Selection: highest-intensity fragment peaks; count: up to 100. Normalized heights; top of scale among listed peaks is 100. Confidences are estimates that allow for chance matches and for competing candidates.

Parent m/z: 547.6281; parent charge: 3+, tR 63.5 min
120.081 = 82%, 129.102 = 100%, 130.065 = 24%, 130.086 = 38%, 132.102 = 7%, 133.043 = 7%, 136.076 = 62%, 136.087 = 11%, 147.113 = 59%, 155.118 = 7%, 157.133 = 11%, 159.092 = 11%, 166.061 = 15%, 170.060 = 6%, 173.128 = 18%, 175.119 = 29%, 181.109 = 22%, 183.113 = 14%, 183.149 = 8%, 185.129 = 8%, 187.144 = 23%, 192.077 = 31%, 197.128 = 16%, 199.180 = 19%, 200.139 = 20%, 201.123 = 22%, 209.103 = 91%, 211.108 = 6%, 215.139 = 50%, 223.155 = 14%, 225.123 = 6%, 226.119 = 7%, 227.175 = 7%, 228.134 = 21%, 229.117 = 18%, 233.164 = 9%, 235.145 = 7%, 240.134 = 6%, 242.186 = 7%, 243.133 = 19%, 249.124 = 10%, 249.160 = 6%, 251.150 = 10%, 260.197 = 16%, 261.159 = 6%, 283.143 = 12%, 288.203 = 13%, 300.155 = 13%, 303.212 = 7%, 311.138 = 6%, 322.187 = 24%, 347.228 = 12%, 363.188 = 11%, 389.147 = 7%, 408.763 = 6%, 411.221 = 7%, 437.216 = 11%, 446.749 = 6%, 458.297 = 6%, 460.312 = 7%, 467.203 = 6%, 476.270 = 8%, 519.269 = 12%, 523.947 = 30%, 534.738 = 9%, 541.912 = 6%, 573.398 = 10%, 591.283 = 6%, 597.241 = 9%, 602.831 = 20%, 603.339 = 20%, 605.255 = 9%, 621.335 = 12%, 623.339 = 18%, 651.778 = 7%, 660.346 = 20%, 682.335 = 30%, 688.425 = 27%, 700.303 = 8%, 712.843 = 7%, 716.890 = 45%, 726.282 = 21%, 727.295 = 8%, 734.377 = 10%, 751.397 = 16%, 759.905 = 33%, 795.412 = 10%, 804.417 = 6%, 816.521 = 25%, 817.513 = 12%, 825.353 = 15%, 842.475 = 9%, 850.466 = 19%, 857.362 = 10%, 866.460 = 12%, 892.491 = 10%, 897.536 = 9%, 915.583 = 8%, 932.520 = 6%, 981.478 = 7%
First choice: AHIDC(cam)EVKDLLSLK - confident
Formula: C71H121N19O23S; Precursor error: +1.3 ppm; Intensity explained: 40%; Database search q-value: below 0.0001; Protein match: Bifunctional glutamate/proline--tRNA ligase (A0A7M7QFY7); Location: 852-865; Measured neutral mass: 1639.862 Da; Residues the ladder does not order: none
Interpreted peaks: {"y1-H2O": 129.10, "b2": 209.10, "y1": 147.11, "y12^2": 716.89, "y1-NH3": 130.09, "y13^3": 523.95, "b12-H2O^2": 682.34, "y6": 688.43, "y7": 816.52, "b3": 322.19, "a2": 181.11, "b6": 726.28, "y10^2": 602.83, "y11^2": 660.35, "y2": 260.20, "b7": 825.35, "y3": 347.23, "b4": 437.22, "y5": 573.40, "b5": 597.24, "b9^2": 534.74, "y8": 915.58, "y4": 460.31, "internal IDC(cam)": 389.15, "imm. C(cam)": 133.04, "y2-H2O": 242.19, "b10^2": 591.28, "y7^2": 408.76, "y8^2": 458.30}
Probably co-isolated: LDALYGTWR, charge 2, m/z 547.78; its peaks: y1 175.12, b2 229.12, b3 300.16, y4 519.27, y6 795.41, y8 981.48

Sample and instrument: Sample source (organism): Nasonia vitripennis. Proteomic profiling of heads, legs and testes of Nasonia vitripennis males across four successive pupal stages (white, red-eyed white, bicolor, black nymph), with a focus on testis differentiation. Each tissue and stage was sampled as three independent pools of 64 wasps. Proteolysis was carried out with trypsin. Measurements were performed with Q Exactive HF as the instrument.